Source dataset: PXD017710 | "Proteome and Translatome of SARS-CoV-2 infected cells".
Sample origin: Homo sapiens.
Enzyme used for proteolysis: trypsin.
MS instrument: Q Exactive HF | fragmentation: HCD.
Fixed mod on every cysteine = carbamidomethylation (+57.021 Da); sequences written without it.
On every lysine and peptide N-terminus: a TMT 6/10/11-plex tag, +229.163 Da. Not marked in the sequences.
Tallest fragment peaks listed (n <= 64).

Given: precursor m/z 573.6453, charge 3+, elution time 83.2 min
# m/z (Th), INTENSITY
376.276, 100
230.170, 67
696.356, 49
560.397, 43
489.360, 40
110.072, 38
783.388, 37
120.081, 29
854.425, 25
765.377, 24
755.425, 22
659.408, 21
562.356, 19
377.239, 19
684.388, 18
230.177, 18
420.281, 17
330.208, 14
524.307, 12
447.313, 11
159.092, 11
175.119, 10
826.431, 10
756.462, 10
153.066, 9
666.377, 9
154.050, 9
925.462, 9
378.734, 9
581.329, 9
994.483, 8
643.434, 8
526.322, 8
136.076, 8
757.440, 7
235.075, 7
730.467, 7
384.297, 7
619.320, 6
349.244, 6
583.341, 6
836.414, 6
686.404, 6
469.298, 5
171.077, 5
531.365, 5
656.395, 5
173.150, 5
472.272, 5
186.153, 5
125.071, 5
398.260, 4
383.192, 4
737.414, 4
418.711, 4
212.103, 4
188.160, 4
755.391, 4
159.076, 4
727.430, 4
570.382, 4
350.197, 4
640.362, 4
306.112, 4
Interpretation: FFGDSAASM(+15.99)AIK, probability 99%
Error: +1.5 ppm
Share of listed intensity explained: 58%
Protein match: Hypoxia up-regulated protein 1 (HYOU1, Q9Y4L1)
Taxon: Homo sapiens
Order taken from the database: S8-M9
Ions assigned:
mz,ion
120.08,immonium F
159.08,SA internal
230.17,tag ion
235.08,SM(+15.99) internal
306.11,ASM(+15.99) internal
349.24,a1
376.28,y1
377.24,b1
489.36,y2
524.31,b2
560.40,y3
581.33,b3
643.43,y4-CH4SO
696.36,b4
730.47,y5-CH4SO
755.39,a5
765.38,b5-H2O
783.39,b5
826.43,a6
836.41,b6-H2O
854.43,b6
925.46,b7
994.48,b8-H2O